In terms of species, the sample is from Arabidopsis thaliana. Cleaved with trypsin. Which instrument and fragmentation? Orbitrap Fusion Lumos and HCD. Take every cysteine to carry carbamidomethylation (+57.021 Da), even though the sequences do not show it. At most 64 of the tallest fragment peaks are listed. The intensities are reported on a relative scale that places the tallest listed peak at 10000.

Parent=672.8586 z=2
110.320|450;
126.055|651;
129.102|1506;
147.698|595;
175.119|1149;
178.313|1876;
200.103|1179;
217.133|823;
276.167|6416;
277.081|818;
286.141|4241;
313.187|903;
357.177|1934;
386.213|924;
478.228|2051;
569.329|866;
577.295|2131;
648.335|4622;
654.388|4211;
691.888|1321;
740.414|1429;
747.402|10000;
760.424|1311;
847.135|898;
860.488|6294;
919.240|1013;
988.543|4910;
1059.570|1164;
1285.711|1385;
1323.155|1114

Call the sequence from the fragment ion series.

Precursor neutral mass is 1343.703 Da (m/z 672.8586, charge state 2+).

y series read C-terminus first; origin at water plus a proton (19.018):
y1 175.119: +156.101 = R
y2 276.167: +101.048 = T
y4 478.228: +202.061 = a gap that fits A + M, or D + S (order open)
y5 577.295: +99.067 = V
y6 648.335: +71.040 = A
y7 747.402: +99.067 = V
y8 860.488: +113.086 = L/I
y9 988.543: +128.055 = Q
y10 1059.570: +71.027 = A
Interval from the last y ion to the full peptide (MH+): 285.14 = a gap that fits E + R, or V + W (order open)

b ladder, starting at 1.007 for a proton, read from the N-terminus:
b? 286.141: +285.134 = a gap that fits E + R, or V + W (order open)
b? 357.177: +71.036 = A

These steps get as far as <285.134>AQLVAV<202.061>TR, leaving the gaps open. Each L may be isoleucine.

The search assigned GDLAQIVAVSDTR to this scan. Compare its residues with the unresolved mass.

285.134 Da is GDL, whose residues add up to 285.132.
202.061 Da is SD, whose residues add up to 202.059.
The whole peptide comes to 1343.704 Da, against 1343.703 measured.

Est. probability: 99%
Fragment ions:
mz,ion
175.119,y1+
200.103,int AQ
276.167,y2+
286.141,b3+
313.187,int LAQ
357.177,b4+
478.228,y4+
577.295,y5+
648.335,y6+
747.402,y7+
860.488,y8+
988.543,y9+
1059.570,y10+